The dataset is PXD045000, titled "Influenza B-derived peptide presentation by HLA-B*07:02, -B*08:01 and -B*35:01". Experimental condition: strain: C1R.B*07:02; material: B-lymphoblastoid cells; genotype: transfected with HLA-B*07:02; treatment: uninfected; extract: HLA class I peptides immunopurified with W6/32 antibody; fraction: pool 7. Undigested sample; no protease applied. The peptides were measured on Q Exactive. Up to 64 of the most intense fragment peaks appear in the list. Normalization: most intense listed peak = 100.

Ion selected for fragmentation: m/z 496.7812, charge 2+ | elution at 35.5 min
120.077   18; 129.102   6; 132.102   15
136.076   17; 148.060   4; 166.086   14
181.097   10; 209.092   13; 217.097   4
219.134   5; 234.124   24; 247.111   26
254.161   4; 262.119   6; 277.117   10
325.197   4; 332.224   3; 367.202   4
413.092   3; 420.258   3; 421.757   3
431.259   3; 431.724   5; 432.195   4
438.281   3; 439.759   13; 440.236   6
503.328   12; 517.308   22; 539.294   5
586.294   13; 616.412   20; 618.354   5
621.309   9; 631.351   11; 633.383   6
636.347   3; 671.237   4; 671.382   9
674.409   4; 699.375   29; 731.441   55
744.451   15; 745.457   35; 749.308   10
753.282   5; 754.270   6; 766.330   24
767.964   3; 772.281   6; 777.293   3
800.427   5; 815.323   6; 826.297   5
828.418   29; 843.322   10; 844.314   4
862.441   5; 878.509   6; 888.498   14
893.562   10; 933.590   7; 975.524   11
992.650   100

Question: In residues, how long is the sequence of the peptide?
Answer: Residue count: 8.

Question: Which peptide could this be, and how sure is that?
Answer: NFDLSKRL (99%)

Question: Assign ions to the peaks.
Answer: 132.10 -> y1 | 234.12 -> a2 | 262.12 -> b2 | 439.76 -> y7(2+) | 503.33 -> y4 | 616.41 -> y5 | 731.44 -> y6 | 878.51 -> y7

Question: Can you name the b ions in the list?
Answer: b2.

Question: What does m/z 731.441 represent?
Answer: Identity of m/z 731.441: y6 - the last 6 residues (DLSKRL), charge 1+.

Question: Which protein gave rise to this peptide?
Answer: Calcium-binding and coiled-coil domain-containing protein 2 (CALCOCO2, Q13137), residues 307 to 314.

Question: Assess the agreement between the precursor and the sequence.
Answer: The calculated m/z is 496.7798, so the error is +2.8 ppm.